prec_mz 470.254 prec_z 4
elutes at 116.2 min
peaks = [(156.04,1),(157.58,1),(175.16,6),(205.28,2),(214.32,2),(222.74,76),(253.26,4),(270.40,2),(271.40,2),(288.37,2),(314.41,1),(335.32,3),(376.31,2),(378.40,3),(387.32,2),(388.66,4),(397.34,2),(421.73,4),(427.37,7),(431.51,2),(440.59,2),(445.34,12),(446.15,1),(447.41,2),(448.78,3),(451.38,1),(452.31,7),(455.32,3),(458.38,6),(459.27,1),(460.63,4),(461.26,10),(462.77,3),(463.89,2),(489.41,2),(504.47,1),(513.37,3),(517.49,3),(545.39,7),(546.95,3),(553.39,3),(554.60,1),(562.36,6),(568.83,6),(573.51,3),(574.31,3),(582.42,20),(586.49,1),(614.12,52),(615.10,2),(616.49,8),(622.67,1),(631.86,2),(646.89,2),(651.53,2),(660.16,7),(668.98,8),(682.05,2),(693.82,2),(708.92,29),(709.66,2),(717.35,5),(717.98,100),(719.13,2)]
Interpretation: (+229.16)-ISDAVAALDPVDLRR plus a calcium ion in place of two protons (+37.947 Da), site not determined [0.90]
Organism: Mus musculus
Ions assigned: 175.16 -> y1, 222.74 -> y3++, 445.34 -> y12+++, 545.39 -> b3, 546.95 -> y9++, 582.42 -> y10++, 616.49 -> b4, 631.86 -> y11++, 708.92 -> b12-H2O++, 717.98 -> b12++

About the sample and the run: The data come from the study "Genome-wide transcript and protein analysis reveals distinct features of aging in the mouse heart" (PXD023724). The origin of the sample is Mus musculus. Recorded for this sample: strain: Diversity Outbred; material: heart; mixed in run: 10 mice of ages 6, 12 and 18 months, both sexes. Digestion protease: trypsin. The fragmentation method was CID, and the measurements were made on Orbitrap Fusion. Fragment tolerance: 0.5 m/z.